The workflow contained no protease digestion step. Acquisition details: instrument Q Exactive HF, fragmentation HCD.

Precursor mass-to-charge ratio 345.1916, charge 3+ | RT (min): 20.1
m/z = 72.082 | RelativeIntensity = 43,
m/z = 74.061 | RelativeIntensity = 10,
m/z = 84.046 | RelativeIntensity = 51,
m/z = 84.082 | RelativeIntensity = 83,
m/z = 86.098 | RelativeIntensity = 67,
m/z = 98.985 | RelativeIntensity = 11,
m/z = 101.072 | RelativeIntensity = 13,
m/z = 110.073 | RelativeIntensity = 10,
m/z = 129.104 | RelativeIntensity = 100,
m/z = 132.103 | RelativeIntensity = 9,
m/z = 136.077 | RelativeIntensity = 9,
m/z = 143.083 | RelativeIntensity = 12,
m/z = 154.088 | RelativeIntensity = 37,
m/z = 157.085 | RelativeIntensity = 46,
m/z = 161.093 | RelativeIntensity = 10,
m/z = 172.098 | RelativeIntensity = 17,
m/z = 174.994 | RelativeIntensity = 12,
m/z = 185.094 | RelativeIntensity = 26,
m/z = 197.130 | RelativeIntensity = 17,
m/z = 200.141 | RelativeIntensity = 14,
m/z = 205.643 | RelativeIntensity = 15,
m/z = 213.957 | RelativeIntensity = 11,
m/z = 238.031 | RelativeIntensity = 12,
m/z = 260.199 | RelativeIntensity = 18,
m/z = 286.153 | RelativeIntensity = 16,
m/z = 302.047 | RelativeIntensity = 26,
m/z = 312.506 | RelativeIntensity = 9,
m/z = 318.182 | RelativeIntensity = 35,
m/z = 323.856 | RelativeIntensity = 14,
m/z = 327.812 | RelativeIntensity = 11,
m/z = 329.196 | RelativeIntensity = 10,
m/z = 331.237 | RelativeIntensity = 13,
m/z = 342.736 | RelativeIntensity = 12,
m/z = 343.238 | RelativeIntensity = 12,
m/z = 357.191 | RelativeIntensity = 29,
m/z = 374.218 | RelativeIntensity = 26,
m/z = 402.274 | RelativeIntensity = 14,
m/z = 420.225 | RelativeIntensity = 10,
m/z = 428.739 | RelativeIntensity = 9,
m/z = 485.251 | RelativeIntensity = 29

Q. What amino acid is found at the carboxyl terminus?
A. L/I, that is, leucine or isoleucine.

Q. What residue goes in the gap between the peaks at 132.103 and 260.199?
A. The gap amounts to 128.096; the matching residue is lysine (K) at residue mass 128.095.

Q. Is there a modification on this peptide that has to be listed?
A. The answer is yes: oxidation on M5.

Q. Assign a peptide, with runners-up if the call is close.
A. REAQM[Oxidation]AAKL
How sure: 99%

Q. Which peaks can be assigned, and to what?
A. 84.046 -> imm. E-H2O, 84.082 -> imm. K-NH3, 86.098 -> imm. L/I, 101.072 -> imm. Q, 132.103 -> y1, 260.199 -> y2, 286.153 -> b2, 323.856 -> precursor-CH4SO 3+, 329.196 -> a3, 331.237 -> y3, 357.191 -> b3, 402.274 -> y4, 485.251 -> b4

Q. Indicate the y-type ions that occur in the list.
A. y1, y2, y3 and y4.

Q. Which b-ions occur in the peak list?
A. b2, b3 and b4.

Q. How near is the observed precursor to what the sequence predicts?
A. A theoretical m/z of 345.1868 puts the error at +13.9 ppm.